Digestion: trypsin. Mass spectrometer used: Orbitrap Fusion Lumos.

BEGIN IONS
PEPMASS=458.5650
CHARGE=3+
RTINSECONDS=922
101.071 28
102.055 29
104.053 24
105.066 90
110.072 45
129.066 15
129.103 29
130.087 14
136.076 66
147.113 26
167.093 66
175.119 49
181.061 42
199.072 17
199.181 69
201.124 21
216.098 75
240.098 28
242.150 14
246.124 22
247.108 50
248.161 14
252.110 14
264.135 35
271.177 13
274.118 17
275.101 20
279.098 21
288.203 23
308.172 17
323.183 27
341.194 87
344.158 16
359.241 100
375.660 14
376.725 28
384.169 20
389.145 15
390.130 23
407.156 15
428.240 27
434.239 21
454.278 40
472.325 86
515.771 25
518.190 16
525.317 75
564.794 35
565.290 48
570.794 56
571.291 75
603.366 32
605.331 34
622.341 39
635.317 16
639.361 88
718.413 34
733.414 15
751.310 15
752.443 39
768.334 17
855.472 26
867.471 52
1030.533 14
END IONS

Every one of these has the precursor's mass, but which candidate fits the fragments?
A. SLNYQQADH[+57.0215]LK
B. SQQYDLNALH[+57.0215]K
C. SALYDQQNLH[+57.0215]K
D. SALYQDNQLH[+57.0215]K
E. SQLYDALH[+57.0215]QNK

It's B: SQQYDLNALH[+57.0215]K.

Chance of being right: 90%
Marked peaks:
y5 639.361
y2 341.194
y4 525.317
b2 216.098
y9-NH3++ 571.291
imm Y 136.076
y9-H2O++ 570.794
y7 867.471
imm H 110.072
y3 454.278
y6 752.443
y1-H2O 129.103
imm Q 101.071
y6++ 376.725
y2-H2O 323.183
y1 147.113
y8++ 515.771
y7++ 434.239
int(YD) 279.098
int(LH[+57.0215]) 308.172
b2-NH3 199.072
y10-NH3++ 635.317
b3 344.158
int(QYD) 407.156
y1-NH3 130.087
y8 1030.533